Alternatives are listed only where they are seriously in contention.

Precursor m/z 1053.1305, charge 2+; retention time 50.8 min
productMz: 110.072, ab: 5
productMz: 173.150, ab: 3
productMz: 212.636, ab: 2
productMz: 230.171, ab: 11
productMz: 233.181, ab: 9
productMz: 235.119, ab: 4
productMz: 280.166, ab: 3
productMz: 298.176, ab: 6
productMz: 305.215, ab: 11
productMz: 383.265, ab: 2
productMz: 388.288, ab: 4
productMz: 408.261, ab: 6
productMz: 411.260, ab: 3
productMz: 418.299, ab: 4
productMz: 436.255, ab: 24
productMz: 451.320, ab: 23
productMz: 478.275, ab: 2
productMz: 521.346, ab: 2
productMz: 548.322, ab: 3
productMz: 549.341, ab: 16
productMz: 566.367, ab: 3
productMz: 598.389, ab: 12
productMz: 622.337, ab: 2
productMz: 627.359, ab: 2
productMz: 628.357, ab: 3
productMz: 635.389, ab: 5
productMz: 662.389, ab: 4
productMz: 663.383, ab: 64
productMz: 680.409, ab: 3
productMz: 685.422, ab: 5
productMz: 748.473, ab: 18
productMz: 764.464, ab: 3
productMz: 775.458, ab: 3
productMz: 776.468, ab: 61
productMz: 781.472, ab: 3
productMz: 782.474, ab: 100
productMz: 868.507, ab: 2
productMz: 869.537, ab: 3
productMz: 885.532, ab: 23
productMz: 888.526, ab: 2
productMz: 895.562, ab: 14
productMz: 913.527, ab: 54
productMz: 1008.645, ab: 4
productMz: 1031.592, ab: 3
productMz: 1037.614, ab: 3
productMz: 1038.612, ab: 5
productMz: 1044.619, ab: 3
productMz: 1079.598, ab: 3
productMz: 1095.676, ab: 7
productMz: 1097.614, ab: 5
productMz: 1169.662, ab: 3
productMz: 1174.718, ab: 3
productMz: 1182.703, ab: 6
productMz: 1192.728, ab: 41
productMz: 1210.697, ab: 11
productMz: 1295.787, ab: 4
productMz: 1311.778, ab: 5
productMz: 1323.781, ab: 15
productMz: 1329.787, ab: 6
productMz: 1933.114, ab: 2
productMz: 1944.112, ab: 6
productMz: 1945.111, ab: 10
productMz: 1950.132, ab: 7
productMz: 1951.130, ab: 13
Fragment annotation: [(451.320, "y(1)"), (598.389, "y(2)"), (685.422, "y(3)"), (782.474, "y(4)"), (895.562, "y(5)"), (1008.645, "y(6)"), (1095.676, "y(7)"), (1192.728, "y(8)"), (1329.787, "y(9)"), (436.255, "b(1)"), (549.341, "b(2)"), (663.383, "b(3)"), (776.468, "b(4)"), (913.527, "b(5)"), (1097.614, "b(7)"), (1210.697, "b(8)"), (1323.781, "b(9)"), (662.389, "b(9) 2+"), (764.464, "y(4)-H2O"), (1174.718, "y(8)-H2O"), (1311.778, "y(9)-H2O"), (1079.598, "b(7)-H2O"), (408.261, "a(1)"), (521.346, "a(2)"), (635.389, "a(3)"), (748.473, "a(4)"), (885.532, "a(5)"), (1182.703, "a(8)"), (1295.787, "a(9)"), (1044.619, "prec-NH3 2+"), (235.119, "internal-HP"), (280.166, "internal-PSL-H2O"), (298.176, "internal-PSL"), (411.260, "internal-PSLL"), (478.275, "internal-LNIH"), (110.072, "Imm-H"), (305.215, "whole tag")]
Possible peptides:
- (tmtpro)-MLNIHPSLLPSFK(tmtpro) (confidence 99%)
Modifications: a TMTpro tag on the N-terminus and a TMTpro tag on K13
Molecular formula: C86[13C]14H163N19[15N]4O23S
Theoretical neutral mass: 2104.2364 Da
Backbone bonds with an ion: 12 of 12
Taxon: Homo sapiens
Measured neutral mass: 2104.246 Da
Residues the ladder does not order: none

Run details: Biological source: Homo sapiens. Sample details: material: cells; health: childhood B cell precursor acute lymphoblastic leukemia; extract: soluble protein after heat treatment; fraction: 56. Protease: trypsin. Tandem mass spectra were obtained on Q Exactive HF by means of HCD fragmentation.